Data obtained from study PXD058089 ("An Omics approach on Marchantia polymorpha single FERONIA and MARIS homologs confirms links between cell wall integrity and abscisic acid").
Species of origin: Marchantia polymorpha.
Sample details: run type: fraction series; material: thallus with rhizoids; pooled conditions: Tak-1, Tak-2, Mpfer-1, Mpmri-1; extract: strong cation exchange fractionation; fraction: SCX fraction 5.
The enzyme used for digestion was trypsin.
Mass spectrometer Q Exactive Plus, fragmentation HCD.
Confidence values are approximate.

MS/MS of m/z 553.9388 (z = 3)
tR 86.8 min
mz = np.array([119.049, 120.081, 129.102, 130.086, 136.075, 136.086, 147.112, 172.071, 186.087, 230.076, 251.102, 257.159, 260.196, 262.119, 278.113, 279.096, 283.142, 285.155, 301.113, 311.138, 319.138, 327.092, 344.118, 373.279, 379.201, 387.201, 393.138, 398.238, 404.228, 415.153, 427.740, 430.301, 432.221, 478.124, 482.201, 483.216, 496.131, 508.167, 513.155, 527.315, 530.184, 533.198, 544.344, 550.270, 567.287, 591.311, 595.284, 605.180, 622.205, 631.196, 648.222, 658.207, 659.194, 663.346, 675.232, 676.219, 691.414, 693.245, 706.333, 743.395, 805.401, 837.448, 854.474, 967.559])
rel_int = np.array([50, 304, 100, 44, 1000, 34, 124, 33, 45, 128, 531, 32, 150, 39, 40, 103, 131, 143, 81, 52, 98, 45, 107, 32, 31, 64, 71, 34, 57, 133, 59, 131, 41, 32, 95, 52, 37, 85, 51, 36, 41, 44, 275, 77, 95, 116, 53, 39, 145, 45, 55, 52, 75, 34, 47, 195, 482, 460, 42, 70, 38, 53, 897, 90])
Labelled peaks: 147.112 y1, 260.196 y2, 373.279 y3, 430.301 y4, 544.344 y5, 691.414 y6, 854.474 y7, 427.740 y7++, 967.559 y8, 279.096 b2, 393.138 b3, 508.167 b4, 622.205 b5, 693.245 b6, 129.102 y1-H2O, 130.086 y1-NH3, 527.315 y5-NH3, 837.448 y7-NH3, 605.180 b5-NH3, 675.232 b6-H2O, 676.219 b6-NH3, 251.102 a2, 172.071 int NG, 186.087 int NA, 230.076 int ND, 262.119 int FN, 278.113 int YN, 283.142 int YF-CO, 285.155 int NGL, 301.113 int DNA, 311.138 int YF, 319.138 int FNG, 344.118 int NDN, 398.238 int NGLL, 415.153 int NDNA, 432.221 int FNGL, 482.201 int YFNG, 120.081 F immonium, 136.075 Y immonium
Proposed peptides:
1. DYNDNAIYFNGLLK | almost certain, 99%
PTMs: none; Calculated monoisotopic mass: 1658.7940 Da; Share of listed intensity explained: 83%; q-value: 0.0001; From protein: GDSL esterase/lipase (AXG93_1504s1270, A0A176VNT9); Residues: 242-255; Precursor neutral mass: 1658.795 Da